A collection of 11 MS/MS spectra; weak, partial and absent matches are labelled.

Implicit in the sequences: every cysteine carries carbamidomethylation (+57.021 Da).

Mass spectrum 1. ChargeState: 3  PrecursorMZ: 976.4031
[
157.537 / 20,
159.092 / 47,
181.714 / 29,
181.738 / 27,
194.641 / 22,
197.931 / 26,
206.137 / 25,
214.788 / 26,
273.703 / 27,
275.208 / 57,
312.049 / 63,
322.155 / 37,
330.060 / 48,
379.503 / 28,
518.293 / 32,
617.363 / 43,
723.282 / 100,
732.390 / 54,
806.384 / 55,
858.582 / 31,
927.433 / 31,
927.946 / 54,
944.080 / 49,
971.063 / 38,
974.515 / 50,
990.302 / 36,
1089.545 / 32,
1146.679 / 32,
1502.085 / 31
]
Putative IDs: unidentified

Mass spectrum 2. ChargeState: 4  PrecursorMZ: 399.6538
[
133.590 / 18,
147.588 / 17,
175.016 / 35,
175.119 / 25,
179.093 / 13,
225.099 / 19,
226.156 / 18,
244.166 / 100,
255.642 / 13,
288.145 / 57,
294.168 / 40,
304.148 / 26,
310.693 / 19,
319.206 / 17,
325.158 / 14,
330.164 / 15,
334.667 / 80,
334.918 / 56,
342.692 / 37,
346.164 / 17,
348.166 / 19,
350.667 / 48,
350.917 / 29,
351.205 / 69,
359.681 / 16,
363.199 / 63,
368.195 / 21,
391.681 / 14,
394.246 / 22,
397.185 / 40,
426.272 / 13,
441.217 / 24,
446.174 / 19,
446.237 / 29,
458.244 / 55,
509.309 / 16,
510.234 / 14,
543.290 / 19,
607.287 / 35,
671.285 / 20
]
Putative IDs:
* RHSHS[Phospho]HS[Phospho]PM[Oxidation]STR, 65%
* RHS[Phospho]HSHS[Phospho]PM[Oxidation]STR, 25%
* RHS[Phospho]HS[Phospho]HSPM[Oxidation]STR, 10%
Positional isomers that this scan does not fully resolve.
Peaks accounted for (best match):
175.119,y1
363.199,y3
510.234,y4
607.287,y5
304.148,y5++
294.168,b2
147.588,b2++
446.237,y4-CH4SO
543.290,y5-CH4SO
446.174,b7-H3PO4++

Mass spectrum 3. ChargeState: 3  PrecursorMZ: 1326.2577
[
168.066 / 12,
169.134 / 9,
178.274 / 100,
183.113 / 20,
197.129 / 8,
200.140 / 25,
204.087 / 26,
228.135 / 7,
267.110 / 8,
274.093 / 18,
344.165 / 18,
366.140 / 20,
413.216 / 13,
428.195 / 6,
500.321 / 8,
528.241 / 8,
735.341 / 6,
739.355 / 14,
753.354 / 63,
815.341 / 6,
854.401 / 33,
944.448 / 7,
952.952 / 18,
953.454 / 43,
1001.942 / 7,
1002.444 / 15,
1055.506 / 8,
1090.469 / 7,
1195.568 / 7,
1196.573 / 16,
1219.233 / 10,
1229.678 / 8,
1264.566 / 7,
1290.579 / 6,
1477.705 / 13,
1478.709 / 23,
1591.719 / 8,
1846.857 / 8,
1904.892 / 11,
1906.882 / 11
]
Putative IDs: no peptide assigned

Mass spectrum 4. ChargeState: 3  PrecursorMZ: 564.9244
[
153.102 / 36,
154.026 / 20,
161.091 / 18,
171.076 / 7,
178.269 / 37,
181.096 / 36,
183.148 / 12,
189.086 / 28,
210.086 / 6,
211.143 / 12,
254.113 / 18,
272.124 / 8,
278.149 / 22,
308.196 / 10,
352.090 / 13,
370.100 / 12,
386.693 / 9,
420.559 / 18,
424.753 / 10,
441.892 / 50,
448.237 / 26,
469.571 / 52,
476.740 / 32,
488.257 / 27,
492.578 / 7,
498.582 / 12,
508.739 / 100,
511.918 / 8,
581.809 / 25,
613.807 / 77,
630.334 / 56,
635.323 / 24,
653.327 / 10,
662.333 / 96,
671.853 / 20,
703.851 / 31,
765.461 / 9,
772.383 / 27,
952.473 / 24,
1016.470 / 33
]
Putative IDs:
* TST[Phospho]PPLPM[Oxidation]HFNAQR, 90%
* T[Phospho]STPPLPM[Oxidation]HFNAQR, 5%
Positional isomers that this scan does not fully resolve.
Modified residues: phosphorylation on T3 and oxidation on M8; Precursor mass error: +1.3 ppm; Share of listed intensity explained: 68%; Bonds covered: 7 of 13
Peaks accounted for (best match):
488.257,y4
635.323,y5
772.383,y6
386.693,y6++
1016.470,y8
508.739,y8++
613.807,y10++
662.333,y11++
441.892,y11+++
189.086,b2
370.100,b3
952.473,y8-CH4SO
476.740,y8-CH4SO++
581.809,y10-CH4SO++
630.334,y11-CH4SO++
703.851,y12-H3PO4++
171.076,b2-H2O
272.124,b3-H3PO4
352.090,b3-H2O
161.091,a2
183.148,internal PL-CO
211.143,internal PL
308.196,internal PPL

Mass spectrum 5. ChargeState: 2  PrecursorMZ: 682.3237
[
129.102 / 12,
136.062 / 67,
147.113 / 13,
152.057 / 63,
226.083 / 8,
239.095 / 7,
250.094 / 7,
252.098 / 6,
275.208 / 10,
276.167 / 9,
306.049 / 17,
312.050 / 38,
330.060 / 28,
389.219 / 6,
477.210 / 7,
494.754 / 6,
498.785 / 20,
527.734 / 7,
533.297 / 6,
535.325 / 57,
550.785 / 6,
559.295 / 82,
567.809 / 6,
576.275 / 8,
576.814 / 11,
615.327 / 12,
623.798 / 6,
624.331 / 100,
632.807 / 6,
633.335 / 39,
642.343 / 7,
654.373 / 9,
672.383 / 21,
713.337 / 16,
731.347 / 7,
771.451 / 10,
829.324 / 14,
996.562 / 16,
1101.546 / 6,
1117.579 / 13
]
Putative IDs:
* [Acetyl]-ASS[Phospho]PQVHPYKK, 95%
* [Acetyl]-AS[Phospho]SPQVHPYKK, 5%
Positional isomers that this scan does not fully resolve.
Modified residues: acetylation on the N-terminus and phosphorylation on S3; Precursor mass error: -0.3 ppm; Share of listed intensity explained: 41%; Bonds covered: 6 of 10
Peaks accounted for (best match):
147.113,y1
275.208,y2
535.325,y4
672.383,y5
771.451,y6
996.562,y8
498.785,y8++
829.324,b7
129.102,y1-H2O
533.297,y9-H3PO4++
576.814,y10-H3PO4++
731.347,b7-H3PO4
633.335,parent-H3PO4++
389.219,internal PYK
559.295,internal PQVHP

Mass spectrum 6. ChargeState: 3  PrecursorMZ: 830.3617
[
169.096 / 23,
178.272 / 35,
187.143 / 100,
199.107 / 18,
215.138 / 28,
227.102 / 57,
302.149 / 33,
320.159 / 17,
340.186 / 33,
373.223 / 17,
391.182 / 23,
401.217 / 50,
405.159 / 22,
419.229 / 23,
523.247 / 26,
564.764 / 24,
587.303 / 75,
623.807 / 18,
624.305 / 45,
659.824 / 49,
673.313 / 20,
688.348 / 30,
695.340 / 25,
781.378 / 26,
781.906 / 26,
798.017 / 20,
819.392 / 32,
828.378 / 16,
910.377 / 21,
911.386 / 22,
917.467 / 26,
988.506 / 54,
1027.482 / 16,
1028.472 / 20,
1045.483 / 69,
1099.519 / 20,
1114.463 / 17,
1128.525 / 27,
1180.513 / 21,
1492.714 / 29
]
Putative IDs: not identified

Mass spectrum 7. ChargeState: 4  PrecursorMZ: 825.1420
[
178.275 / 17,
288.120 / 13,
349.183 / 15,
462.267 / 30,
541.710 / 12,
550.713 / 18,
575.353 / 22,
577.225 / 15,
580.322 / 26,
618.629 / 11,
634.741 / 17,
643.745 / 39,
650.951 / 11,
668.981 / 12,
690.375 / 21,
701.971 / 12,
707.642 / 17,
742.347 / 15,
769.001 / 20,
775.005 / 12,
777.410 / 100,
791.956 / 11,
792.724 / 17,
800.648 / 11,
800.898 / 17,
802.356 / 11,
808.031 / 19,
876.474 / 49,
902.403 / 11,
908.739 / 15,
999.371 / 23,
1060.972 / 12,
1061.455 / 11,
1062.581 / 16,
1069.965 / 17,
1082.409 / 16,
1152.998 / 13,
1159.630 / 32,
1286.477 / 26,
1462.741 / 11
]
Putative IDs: not identified

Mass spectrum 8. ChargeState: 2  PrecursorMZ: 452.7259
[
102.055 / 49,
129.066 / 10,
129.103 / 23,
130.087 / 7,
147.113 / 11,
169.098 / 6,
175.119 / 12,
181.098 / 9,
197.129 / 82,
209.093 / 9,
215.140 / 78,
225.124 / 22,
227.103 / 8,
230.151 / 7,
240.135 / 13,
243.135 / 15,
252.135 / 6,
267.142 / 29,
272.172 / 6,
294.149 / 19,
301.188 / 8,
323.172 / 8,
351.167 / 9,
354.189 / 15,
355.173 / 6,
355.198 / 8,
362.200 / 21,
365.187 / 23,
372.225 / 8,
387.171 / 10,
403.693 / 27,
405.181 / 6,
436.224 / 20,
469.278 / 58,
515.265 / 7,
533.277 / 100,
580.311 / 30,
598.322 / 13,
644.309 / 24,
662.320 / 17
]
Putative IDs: none found

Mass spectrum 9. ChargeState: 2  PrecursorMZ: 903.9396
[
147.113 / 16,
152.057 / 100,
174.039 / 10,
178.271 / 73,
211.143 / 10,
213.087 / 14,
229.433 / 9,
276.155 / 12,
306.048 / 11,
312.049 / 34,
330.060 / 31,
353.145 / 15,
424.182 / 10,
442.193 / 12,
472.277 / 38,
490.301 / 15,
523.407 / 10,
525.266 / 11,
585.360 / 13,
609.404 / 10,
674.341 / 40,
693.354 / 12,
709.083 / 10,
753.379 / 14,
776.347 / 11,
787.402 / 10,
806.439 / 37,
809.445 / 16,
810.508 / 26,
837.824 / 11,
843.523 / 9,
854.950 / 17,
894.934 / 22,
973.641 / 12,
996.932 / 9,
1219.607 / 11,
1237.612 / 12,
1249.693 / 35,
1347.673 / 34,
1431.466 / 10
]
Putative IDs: none found

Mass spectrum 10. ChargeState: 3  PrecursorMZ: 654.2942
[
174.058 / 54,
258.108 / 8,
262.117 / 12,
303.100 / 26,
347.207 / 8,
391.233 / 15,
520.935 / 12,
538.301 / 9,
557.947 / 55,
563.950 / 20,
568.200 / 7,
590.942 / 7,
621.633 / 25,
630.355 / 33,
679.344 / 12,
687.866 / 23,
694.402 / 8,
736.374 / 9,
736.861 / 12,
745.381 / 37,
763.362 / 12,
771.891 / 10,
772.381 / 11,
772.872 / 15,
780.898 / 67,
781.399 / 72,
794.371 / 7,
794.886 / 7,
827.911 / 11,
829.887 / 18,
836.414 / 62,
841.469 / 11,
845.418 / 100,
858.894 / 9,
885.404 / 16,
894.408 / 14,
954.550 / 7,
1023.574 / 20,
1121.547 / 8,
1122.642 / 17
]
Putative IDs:
* [Acetyl]-MEADDHVS[Phospho]LFRFPFK, 99%
Modified residues: acetylation on the N-terminus and phosphorylation on S8; Precursor mass error: +0.9 ppm; Share of listed intensity explained: 71%; Bonds covered: 11 of 14
Peaks accounted for:
391.233,y3
538.301,y4
694.402,y5
841.469,y6
954.550,y7
1121.547,y8
679.344,y10++
736.861,y11++
794.371,y12++
829.887,y13++
894.408,y14++
174.058,b1
303.100,b2
1023.574,y8-H3PO4
1122.642,y9-H3PO4
630.355,y10-H3PO4++
687.866,y11-H3PO4++
745.381,y12-H3PO4++
780.898,y13-H3PO4++
845.418,y14-H3PO4++
885.404,y14-H2O++
858.894,b14-H3PO4++
621.633,parent-H3PO4+++
781.399,y13-H3PO4++ isotope
794.886,y12++ isotope

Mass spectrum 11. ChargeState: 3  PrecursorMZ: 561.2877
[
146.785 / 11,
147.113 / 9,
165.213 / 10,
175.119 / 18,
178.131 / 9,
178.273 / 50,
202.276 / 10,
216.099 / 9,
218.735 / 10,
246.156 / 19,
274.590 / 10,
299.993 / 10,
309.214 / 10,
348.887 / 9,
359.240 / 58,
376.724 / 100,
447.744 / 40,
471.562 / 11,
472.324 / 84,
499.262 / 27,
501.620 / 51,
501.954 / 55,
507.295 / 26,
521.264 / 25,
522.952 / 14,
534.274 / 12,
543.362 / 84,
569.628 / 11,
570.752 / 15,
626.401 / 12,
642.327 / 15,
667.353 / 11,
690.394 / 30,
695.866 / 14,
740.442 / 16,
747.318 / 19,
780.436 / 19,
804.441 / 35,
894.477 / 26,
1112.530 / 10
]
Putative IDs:
* RPSSAVS[Phospho]LNM[Oxidation]ALLAR, 65%
* RPSS[Phospho]AVSLNM[Oxidation]ALLAR, 20%
* RPS[Phospho]SAVSLNM[Oxidation]ALLAR, 15%
Positional isomers that this scan does not fully resolve.
Peaks accounted for (best match):
175.119,y1
246.156,y2
359.240,y3
472.324,y4
543.362,y5
690.394,y6
804.441,y7
499.262,b5
626.401,y6-CH4SO
740.442,y7-CH4SO
667.353,b7-H3PO4
747.318,b7-H2O
780.436,b8-H3PO4
894.477,b9-H3PO4
447.744,b9-H3PO4++
521.264,b10-H3PO4++

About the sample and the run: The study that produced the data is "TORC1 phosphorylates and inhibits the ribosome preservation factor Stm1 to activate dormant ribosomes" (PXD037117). The study covers Saccharomyces cerevisiae and Homo sapiens. Acquired on Orbitrap Fusion Lumos.